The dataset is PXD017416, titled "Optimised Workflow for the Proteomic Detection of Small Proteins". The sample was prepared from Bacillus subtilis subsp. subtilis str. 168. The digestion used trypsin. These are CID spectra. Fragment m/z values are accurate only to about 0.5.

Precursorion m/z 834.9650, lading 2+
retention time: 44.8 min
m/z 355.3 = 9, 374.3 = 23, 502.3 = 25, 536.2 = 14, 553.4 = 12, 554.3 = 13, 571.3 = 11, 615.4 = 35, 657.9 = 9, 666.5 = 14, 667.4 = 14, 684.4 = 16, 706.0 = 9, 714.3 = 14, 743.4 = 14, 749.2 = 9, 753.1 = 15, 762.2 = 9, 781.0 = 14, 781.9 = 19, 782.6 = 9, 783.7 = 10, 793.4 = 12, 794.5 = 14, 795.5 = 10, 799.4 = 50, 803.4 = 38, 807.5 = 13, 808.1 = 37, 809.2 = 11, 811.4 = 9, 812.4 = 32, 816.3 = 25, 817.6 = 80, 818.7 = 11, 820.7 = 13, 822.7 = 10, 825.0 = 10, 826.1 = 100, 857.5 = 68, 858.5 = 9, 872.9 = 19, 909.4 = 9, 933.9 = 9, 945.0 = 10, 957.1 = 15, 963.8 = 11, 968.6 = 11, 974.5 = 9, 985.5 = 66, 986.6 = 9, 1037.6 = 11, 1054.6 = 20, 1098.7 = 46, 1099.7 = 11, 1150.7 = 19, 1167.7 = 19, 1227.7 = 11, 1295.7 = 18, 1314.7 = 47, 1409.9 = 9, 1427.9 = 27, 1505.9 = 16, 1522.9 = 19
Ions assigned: 374.3 = y3, 502.3 = y4, 615.4 = y5, 743.4 = y6, 857.5 = y7, 985.5 = y8, 1098.7 = y9, 1227.7 = y10, 1314.7 = y11, 657.9 = y11^2+, 1427.9 = y12, 714.3 = y12^2+, 355.3 = b3, 571.3 = b5, 684.4 = b6, 812.4 = b7, 1054.6 = b9, 1167.7 = b10, 1295.7 = b11, 1409.9 = b12, 1522.9 = b13, 553.4 = b5-H2O, 554.3 = b5-NH3, 667.4 = b6-NH3, 794.5 = b7-H2O, 909.4 = b8-NH3, 1037.6 = b9-NH3, 1150.7 = b10-NH3, 826.1 = parent-H2O^2+, 858.5 = y7 iso1, 986.6 = y8 iso1, 1099.7 = y9 iso1
Best match: QIISEIQNQLQNLK
Estimated confidence: 99%
Molecular formula: C72H125N21O24
Monoisotopic mass: 1667.9206 Da
Explained intensity: 58%
Backbone bonds with an ion: 12 of 13
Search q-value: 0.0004
From protein: Transition state regulatory protein AbrB (abrB, P08874)
Residues: 83-96
Organism: Bacillus subtilis
Termini: one end was not made by the enzyme